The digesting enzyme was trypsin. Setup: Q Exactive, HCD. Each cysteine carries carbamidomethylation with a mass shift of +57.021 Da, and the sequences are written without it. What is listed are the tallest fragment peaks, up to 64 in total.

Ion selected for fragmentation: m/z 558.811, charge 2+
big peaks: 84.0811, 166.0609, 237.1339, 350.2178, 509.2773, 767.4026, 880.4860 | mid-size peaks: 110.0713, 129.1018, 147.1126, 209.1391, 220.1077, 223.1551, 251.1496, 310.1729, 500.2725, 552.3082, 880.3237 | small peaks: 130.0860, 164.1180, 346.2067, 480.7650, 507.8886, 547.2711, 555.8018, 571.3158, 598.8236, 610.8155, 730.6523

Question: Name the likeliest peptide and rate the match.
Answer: VHLSQK[+114.0429]YK
Conf.: confident

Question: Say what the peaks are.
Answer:
84.0811 → immonium K-NH3
110.0713 → immonium H
129.1018 → y1-H2O
130.0860 → y1-NH3
147.1126 → y1
209.1391 → a2
223.1551 → internal HL-CO
237.1339 → b2
251.1496 → internal HL
310.1729 → y2
350.2178 → b3
500.2725 → y7-H2O 2+
509.2773 → y7 2+
552.3082 → y3
571.3158 → internal LSQK[+114.0429]
767.4026 → y5
880.4860 → y6